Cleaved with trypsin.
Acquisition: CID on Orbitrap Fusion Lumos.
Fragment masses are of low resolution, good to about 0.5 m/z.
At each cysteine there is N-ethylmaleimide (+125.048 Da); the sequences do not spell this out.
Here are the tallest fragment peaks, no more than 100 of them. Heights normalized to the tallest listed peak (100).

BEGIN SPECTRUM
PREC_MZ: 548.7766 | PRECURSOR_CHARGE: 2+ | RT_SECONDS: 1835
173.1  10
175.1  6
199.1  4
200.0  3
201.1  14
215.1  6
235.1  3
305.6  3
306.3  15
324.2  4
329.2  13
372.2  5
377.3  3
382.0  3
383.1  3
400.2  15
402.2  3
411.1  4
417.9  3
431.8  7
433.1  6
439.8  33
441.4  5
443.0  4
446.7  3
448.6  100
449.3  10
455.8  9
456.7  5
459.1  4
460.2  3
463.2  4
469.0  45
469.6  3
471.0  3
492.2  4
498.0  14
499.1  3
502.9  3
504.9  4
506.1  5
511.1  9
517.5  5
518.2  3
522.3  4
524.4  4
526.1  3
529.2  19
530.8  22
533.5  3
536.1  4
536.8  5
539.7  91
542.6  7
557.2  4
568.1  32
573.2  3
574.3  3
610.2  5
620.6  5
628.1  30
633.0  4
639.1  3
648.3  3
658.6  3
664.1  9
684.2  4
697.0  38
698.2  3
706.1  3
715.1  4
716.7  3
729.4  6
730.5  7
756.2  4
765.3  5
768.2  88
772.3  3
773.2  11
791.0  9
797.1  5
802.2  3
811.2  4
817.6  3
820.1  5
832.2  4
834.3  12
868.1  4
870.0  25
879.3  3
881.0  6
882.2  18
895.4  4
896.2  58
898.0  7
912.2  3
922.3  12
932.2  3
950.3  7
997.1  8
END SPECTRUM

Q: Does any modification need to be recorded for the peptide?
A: The answer is no.

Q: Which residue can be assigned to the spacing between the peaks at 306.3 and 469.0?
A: Gap: 162.7 | Match: tyrosine (Y) | Residue mass: 163.1

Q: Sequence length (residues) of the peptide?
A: 9 residues in total.

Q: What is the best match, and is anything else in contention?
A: SLQAEVYMR 99%

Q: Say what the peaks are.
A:
- y7++, 448.6
- p-H2O++, 539.7
- y6, 768.2
- y7, 896.2
- y3, 469.0
- y5, 697.0
- y4, 568.1
- b6, 628.1
- b5, 529.2
- y2, 306.3
- b4, 400.2
- b2, 201.1
- b3, 329.2
- b8, 922.3
- b7-H2O, 773.2
- a2, 173.1
- b5-H2O, 511.1
- b7, 791.0
- y1, 175.1
- b6-H2O, 610.2
- y7-NH3, 879.3
- b4-H2O, 382.0
- y5 isotope, 698.2

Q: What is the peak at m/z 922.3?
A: The ion b8 accounts for m/z 922.3: the first 8 residues (SLQAEVYM), charge 1+.

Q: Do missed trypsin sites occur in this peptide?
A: None were missed.

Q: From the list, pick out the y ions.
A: y1, y2, y3, y4, y5, y6 and y7.

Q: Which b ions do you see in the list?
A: b2, b3, b4, b5, b6, b7 and b8.